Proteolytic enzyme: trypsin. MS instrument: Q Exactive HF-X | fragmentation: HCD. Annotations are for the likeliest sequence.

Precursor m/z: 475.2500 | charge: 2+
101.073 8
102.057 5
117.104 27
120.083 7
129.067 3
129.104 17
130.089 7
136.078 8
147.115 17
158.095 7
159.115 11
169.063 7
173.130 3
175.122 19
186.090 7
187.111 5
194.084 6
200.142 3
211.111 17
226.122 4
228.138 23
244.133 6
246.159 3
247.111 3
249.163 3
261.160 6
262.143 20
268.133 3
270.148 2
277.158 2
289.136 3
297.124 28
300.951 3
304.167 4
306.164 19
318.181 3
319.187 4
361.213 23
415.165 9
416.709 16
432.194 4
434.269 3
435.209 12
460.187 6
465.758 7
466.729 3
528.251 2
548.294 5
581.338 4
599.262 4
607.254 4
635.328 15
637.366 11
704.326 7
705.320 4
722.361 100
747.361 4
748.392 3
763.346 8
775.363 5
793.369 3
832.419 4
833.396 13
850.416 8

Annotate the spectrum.
ion	m/z
y1	175.12
y2	306.16
y3	435.21
y4	548.29
y5	635.33
y6	722.36
y7	850.42
b2	228.14
y1-NH3	158.10
y2-NH3	289.14
y7-NH3	833.40
y7-H2O^2+	416.71
b2-NH3	211.11
a2	200.14
Q immonium	101.07
E immonium	102.06

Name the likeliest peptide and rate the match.
VQSSIEMR (99%)

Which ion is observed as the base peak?
m/z 722.361 is assigned as y6, that is, the last 6 residues (SSIEMR), charge 1+.